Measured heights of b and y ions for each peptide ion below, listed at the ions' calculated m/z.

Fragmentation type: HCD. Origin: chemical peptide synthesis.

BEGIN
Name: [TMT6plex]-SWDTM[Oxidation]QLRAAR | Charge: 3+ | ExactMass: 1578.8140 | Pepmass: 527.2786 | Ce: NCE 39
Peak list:
- 175.1190=45% y1+
- 237.1508=2% y4++
- 246.1561=6% y2+
- 293.6928=5% y5++
- 317.1932=33% y3+
- 357.7221=11% y6++
- 481.7636=19% y8++
- 503.2816=16% b2+
- 618.3085=100% b3+
- 632.3168=2% y10++
- 667.8398=2% b9++
- 703.3584=3% b10++
- 719.3562=23% b4+
- 866.3916=2% b5+
END

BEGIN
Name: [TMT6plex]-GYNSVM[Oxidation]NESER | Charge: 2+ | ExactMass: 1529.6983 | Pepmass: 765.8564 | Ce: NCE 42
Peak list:
- 175.1190=100% y1+
- 287.1917=41% b1+
- 304.1616=14% y2+
- 391.1936=50% y3+
- 450.2550=31% b2+
- 520.2361=10% y4+
- 564.2979=40% b3+
- 634.2791=19% y5+
- 651.3300=69% b4+
- 750.3984=45% b5+
- 897.4338=2% b6+
END

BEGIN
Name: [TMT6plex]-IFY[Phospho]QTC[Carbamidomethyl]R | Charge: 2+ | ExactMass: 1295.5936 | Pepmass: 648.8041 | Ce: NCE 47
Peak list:
- 175.1190=87% y1+
- 335.1496=32% y2+
- 343.2543=99% b1+
- 436.1973=18% y3+
- 490.3227=100% b2+
- 564.2559=9% y4+
- 733.3524=28% b3+
- 807.2855=4% y5+
- 861.4109=7% b4+
- 954.3539=7% y6+
END

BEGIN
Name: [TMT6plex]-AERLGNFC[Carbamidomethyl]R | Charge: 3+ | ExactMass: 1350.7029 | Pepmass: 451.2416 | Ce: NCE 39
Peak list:
- 175.1190=100% y1+
- 241.6126=7% y3++
- 293.6791=66% b3++
- 298.6341=1% y4++
- 301.2073=52% b1+
- 335.1496=33% y2+
- 350.2212=5% b4++
- 378.7319=10% b5++
- 383.6869=1% y6++
- 430.2499=49% b2+
- 435.7534=98% b6++
- 461.7374=30% y7++
- 482.2180=30% y3+
- 509.2876=25% b7++
- 526.2587=9% y8++
- 589.3029=21% b8++
- 596.2609=19% y4+
- 653.2824=56% y5+
- 756.4565=1% b5+
- 766.3665=24% y6+
- 870.4995=3% b6+
END

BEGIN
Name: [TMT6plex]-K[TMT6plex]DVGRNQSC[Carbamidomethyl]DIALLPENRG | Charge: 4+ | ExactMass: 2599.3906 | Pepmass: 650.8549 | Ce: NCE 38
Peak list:
- 286.6430=16% y5++
- 294.2177=3% b1++
- 343.1850=1% y6++
- 346.1833=21% y3+
- 351.7312=16% b2++
- 475.2259=8% y4+
- 501.9416=2% b9+++
- 540.2839=100% b10+++
- 564.8481=3% b6++
- 572.2787=82% y5+
- 577.9786=25% b11+++
- 587.4281=2% b1+
- 601.6577=31% b12+++
- 639.3523=5% b13+++
- 672.3934=2% b8++
- 685.3628=18% y6+
- 702.4550=7% b2+
- 798.4468=16% y7+
- 809.9222=49% b10++
- 866.4642=20% b11++
- 869.4839=14% y8+
- 901.9828=33% b12++
- 949.9787=3% y17++
- 958.5248=8% b13++
- 982.5680=6% y9+
- 1097.5950=2% y10+
END

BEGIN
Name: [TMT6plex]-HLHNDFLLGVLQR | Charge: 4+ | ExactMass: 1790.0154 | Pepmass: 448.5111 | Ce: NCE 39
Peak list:
- 175.1190=10% y1+
- 208.6344=1% y3++
- 282.8188=1% b5+++
- 303.1775=10% y2+
- 309.1897=10% b3++
- 366.2112=12% b4++
- 367.2291=10% b1+
- 416.2616=25% y3+
- 423.7246=100% b5++
- 480.3132=14% b2+
- 497.2588=22% b6++
- 515.3300=5% y4+
- 553.8008=6% b7++
- 572.3515=27% y5+
- 617.3721=4% b3+
- 685.4355=5% y6+
- 846.4420=3% b5+
END

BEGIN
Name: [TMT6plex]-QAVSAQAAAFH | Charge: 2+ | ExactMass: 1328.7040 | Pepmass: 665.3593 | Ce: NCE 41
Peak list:
- 156.0768=100% y1+
- 303.1452=17% y2+
- 358.1797=1% y7++
- 358.2288=18% b1+
- 374.1823=4% y3+
- 429.2659=25% b2+
- 445.2194=1% y4+
- 528.3343=28% b3+
- 615.3663=22% b4+
- 686.4034=16% b5+
- 814.4620=17% b6+
- 885.4991=12% b7+
- 956.5363=8% b8+
- 1027.5734=3% b9+
END

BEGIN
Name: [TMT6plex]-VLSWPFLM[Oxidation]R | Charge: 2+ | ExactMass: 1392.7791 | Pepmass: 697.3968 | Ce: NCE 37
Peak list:
- 175.1190=65% y1+
- 322.1544=2% y2+
- 329.2386=89% b1+
- 442.3227=49% b2+
- 529.3547=71% b3+
- 679.3596=6% y5+
- 715.4340=100% b4+
- 812.4868=3% b5+
- 952.4709=5% y7+
- 959.5552=45% b6+
- 1065.5551=7% y8+
- 1072.6393=19% b7+
END

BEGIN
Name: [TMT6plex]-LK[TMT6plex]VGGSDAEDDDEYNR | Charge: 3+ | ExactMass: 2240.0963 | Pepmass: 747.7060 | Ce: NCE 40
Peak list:
- 175.1190=42% y1+
- 289.1619=8% y2+
- 343.2543=25% b1+
- 350.7597=27% b2++
- 400.2939=12% b3++
- 428.8047=12% b4++
- 452.2252=32% y3+
- 457.3154=9% b5++
- 500.8314=9% b6++
- 558.3448=100% b7++
- 581.2678=79% y4+
- 593.8635=20% b8++
- 658.3847=19% b9++
- 696.2947=52% y5+
- 700.5121=7% b2+
- 715.8982=24% b10++
- 773.4117=26% b11++
- 799.5806=3% b3+
- 811.3217=42% y6+
- 830.9252=49% b12++
- 856.6021=2% b4+
- 895.4465=12% b13++
- 913.6235=2% b5+
- 926.3486=19% y7+
- 949.9319=8% y15++
- 1033.9995=7% b15++
- 1055.3912=8% y8+
- 1115.6825=7% b7+
- 1126.4283=38% y9+
- 1186.7196=2% b8+
- 1241.4553=5% y10+
- 1328.4873=4% y11+
- 1385.5088=5% y12+
- 1442.5303=16% y13+
- 1541.5986=9% y14+
END

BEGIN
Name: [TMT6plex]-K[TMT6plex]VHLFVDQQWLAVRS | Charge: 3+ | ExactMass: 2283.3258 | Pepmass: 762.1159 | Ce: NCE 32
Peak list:
- 262.1510=5% y2+
- 294.2177=9% b1++
- 343.7519=13% b2++
- 361.2194=4% y3+
- 412.2813=100% b3++
- 432.2565=13% y4+
- 468.8234=64% b4++
- 542.3576=50% b5++
- 545.3406=11% y5+
- 587.4281=11% b1+
- 591.8918=26% b6++
- 649.4053=57% b7++
- 686.4965=8% b2+
- 713.4346=17% b8++
- 731.4199=18% y6+
- 777.4639=34% b9++
- 823.5554=4% b3+
- 859.4785=12% y7+
- 870.5035=9% b10++
- 927.0455=4% b11++
- 962.5641=3% b12++
- 987.5370=28% y8+
- 1012.0983=3% b13++
- 1102.5640=20% y9+
- 1201.6324=14% y10+
- 1348.7008=17% y11+
- 1461.7849=6% y12+
END

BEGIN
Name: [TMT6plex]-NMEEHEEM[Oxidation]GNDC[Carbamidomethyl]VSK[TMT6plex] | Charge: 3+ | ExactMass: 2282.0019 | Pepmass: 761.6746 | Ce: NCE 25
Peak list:
- 376.2757=26% y1+
- 435.7025=17% b5++
- 463.3078=100% y2+
- 500.2238=45% b6++
- 562.3762=34% y3+
- 564.7451=81% b7++
- 578.2704=10% y8++
- 604.2962=19% b3+
- 638.2628=69% b8++
- 642.7917=9% y9++
- 666.7735=27% b9++
- 722.4068=63% y4+
- 723.7950=50% b10++
- 775.8425=12% y11++
- 781.3085=95% b11++
- 837.4338=39% y5+
- 840.3638=11% y12++
- 861.3238=48% b12++
- 870.3977=26% b5+
- 910.8580=37% b13++
- 951.4767=19% y6+
- 954.3740=15% b14++
- 999.4403=14% b6+
- 1008.4982=51% y7+
- 1128.4829=12% b7+
- 1155.5336=17% y8+
- 1284.5762=13% y9+
END

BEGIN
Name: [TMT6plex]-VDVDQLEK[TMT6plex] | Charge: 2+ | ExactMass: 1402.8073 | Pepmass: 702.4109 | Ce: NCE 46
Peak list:
- 329.2386=31% b1+
- 376.2757=29% y1+
- 444.2656=100% b2+
- 505.3183=15% y2+
- 543.3340=9% b3+
- 618.4024=6% y3+
- 658.3609=45% b4+
- 746.4610=3% y4+
- 786.4195=9% b5+
- 861.4879=1% y5+
- 899.5035=1% b6+
END